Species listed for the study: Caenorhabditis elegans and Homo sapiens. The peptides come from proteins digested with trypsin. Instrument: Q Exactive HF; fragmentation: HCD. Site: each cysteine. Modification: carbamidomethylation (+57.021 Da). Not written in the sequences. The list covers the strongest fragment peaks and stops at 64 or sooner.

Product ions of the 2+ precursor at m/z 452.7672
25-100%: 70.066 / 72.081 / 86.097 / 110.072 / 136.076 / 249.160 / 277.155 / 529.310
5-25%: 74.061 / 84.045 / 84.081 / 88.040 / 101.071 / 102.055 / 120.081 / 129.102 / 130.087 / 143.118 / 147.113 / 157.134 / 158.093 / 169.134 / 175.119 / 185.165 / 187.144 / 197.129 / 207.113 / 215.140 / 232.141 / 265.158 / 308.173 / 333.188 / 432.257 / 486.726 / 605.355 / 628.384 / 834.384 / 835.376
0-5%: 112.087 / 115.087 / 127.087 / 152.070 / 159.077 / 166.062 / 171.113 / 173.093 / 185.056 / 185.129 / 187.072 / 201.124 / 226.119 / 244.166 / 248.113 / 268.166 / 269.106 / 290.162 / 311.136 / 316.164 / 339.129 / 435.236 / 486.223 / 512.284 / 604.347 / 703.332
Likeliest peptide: YLVPVASR
Est. probability: 98%
Formula: C42H69N11O11; Theoretical neutral mass: 903.5178 Da; Share of listed intensity explained: 62%; Backbone bonds with an ion: 5 of 7; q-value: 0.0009; Protein match: DIOX_N domain-containing protein (lin-40, O61907); Taxon: Caenorhabditis elegans; Neutral mass: 903.520 Da; Order taken from the database: Y1-L2, A6-S7
Fragment assignments: 86.10 immonium L/I, 136.08 immonium Y, 249.16 a2, 529.31 y5, 72.08 immonium V, 277.16 b2, 70.07 immonium P, 265.16 y5++, 175.12 y1, 628.38 y6, 169.13 int(VP-CO), 197.13 int(VP), 143.12 int(VA-CO), 333.19 y3, 432.26 y4, 158.09 y1-NH3, 112.09 immonium R-NH3, 268.17 int(PVA), 171.11 int(VA), 316.16 y3-NH3, 159.08 int(AS), 512.28 y5-NH3